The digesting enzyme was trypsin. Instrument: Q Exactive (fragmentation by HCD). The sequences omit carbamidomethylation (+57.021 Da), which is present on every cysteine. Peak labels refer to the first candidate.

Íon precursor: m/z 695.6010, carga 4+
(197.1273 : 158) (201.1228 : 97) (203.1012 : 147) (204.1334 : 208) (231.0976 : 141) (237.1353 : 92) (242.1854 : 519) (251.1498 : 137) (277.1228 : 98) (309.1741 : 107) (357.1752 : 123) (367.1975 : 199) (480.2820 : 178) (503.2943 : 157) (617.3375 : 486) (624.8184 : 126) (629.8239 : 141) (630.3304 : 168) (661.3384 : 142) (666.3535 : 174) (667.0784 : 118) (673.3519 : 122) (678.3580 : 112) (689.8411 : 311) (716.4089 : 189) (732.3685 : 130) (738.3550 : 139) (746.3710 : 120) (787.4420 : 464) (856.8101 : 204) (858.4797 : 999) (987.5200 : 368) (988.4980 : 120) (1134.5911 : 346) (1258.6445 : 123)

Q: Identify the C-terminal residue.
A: Lysine (K).

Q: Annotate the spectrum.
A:
y2: 204.1334
y3: 367.1975
y4: 480.2820
y5: 617.3375
y5^2: 309.1741
y6: 716.4089
y7: 787.4420
y8: 858.4797
y9: 987.5200
y10: 1134.5911
y11^2: 624.8184
b2: 242.1854
TE-CO internal: 203.1012
TE internal: 231.0976
VH internal: 237.1353
HL internal: 251.1498
LEN internal: 357.1752

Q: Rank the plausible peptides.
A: LKTEGNEQM(ox)K(gg)LENFEAAVHLYGK [probable]; LK(gg)TEGNEQM(ox)KLENFEAAVHLYGK [unlikely]

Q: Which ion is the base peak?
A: Peak at m/z 858.4797, assigned y8: the last 8 residues (AAVHLYGK), charge 1+.